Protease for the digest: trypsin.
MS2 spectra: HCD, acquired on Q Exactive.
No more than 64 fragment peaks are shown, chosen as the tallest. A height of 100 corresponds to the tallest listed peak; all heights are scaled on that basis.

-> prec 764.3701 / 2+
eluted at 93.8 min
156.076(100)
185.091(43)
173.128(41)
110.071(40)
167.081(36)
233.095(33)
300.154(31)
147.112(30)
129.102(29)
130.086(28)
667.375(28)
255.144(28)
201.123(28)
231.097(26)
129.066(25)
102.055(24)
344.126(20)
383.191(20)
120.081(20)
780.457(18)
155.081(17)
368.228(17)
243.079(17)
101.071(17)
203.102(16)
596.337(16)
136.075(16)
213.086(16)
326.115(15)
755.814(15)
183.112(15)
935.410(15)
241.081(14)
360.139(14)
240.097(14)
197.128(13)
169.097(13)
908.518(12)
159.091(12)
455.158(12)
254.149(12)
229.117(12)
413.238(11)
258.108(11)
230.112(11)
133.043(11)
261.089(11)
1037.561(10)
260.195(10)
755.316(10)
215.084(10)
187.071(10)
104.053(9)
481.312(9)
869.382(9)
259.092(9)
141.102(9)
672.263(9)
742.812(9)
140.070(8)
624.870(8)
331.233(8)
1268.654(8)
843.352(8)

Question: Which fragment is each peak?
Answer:
156.076 y1 +H
255.144 y2 +V
368.228 y3 +I
481.312 y4 +I
596.337 y5 +D
667.375 y6 +A
780.457 y7 +L
908.518 y8 +Q
1037.561 y9 +E
261.089 b2 +EM
243.079 b2-H2O
344.126 b3-H2O
843.352 b7-H2O
102.055 a1
233.095 a2
300.154 internal LAD
360.139 internal TEE
413.238 internal LADI
101.071 Imm-Q
104.053 Imm-M
110.071 Imm-H

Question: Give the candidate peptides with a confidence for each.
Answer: {"EMTEEQLADIIVH": 0.99}

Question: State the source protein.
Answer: Sodium/potassium-transporting ATPase subunit alpha (bma-eat-6, A0A0K0J331), residues 661 to 673.

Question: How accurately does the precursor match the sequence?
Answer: That is an error of -2.0 ppm, since the calculated m/z is 764.3716.

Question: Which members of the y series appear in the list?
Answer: y1, y2, y3, y4, y5, y6, y7, y8 and y9.